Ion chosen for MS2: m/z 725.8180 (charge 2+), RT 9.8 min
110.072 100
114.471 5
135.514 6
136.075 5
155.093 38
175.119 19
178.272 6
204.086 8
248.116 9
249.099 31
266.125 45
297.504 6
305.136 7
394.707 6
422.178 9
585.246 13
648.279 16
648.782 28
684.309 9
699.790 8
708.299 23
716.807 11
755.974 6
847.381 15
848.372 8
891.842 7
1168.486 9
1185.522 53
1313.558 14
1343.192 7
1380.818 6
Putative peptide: HQGSGHYVC[Carbamidomethyl]SYR (99%)
Calculated monoisotopic mass: 1449.6208 Da
Precursor error: +0.5 ppm
Bond coverage: 6 of 11
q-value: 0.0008
Measured neutral mass: 1449.621 Da
Order not fixed by the main ion series: G3-H6, C9-Y11
Marked peaks: immonium H = 110.072, immonium Y = 136.075, y1+ = 175.119, b2-H2O+ = 248.116, b2-NH3+ = 249.099, b2+ = 266.125, b3-H2O+ = 305.136, y4+ = 585.246, y11-H2O++ = 648.279, y11-NH3++ = 648.782, y5+ = 684.309, prec-H2O++ = 716.807, y6+ = 847.381, b8-H2O+ = 848.372, y10-NH3+ = 1168.486, y10+ = 1185.522, y11+ = 1313.558

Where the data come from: The runs appear to be proteomic (1 µg total) injections of what may be sand samples, possibly extracted with acetic acid. They fall into two groups (e1 and e2) with three runs each. Digested with trypsin. Which fragmentation method? HCD.